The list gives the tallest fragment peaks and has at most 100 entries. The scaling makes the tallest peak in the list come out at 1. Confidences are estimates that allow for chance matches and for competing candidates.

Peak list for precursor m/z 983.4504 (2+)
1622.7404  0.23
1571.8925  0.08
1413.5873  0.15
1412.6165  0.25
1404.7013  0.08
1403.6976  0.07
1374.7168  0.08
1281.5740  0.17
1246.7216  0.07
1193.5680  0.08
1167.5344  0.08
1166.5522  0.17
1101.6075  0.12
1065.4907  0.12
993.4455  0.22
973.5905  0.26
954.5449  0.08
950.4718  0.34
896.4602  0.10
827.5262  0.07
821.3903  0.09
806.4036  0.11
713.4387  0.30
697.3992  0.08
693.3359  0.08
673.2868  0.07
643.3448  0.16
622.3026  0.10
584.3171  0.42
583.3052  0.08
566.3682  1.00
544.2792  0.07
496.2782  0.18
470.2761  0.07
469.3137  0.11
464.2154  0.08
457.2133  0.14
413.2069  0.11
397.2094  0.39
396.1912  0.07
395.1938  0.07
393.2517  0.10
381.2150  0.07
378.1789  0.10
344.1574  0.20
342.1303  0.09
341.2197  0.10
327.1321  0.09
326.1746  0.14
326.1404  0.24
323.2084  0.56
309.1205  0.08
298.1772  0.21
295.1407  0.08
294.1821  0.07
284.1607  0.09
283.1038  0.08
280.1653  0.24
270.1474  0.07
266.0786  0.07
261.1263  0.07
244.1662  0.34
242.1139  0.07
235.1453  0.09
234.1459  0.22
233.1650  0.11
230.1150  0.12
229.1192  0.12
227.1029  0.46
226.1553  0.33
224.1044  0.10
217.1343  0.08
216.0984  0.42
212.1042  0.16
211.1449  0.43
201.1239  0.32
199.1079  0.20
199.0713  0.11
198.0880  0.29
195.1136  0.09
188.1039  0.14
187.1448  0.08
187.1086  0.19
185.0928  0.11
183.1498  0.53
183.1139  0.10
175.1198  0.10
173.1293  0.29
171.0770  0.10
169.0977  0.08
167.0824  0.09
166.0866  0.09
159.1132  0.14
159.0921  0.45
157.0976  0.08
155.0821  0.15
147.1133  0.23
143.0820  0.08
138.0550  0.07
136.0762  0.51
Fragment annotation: 147.1133 y1+ +K | 234.1459 y2+ +S | 397.2094 y3+ +Y | 496.2782 y4+ +V | 643.3448 y5+ +F | 806.4036 y6+ +Y | 950.4718 y8+ +GS | 1065.4907 y9+ +D | 1166.5522 y10+ +T | 1281.5740 y11+ +D | 1412.6165 y12+ +M | 1622.7404 y14+ +PI | 216.0984 b2+ +NT | 344.1574 b3+ +Q | 198.0880 b2-H2O+ | 199.0713 b2-NH3+ | 327.1321 b3-NH3+ | 188.1039 a2+ | 457.2133 int. PIMD | 673.2868 int. PIMDTD | 136.0762 imm Y
Leading candidate: NTQPIMDTDGSYFVYSK [confident]
Mods: none
Theoretical neutral mass: 1964.8826 Da
Share of listed intensity explained: 27%
Backbone bonds with an ion: 13 of 16
Residues whose order the peaks leave open: N1-T2, P4-I5, G10-S11

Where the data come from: Protease: trypsin. The peptide ions were fragmented by HCD; the mass spectrometer was Q Exactive HF.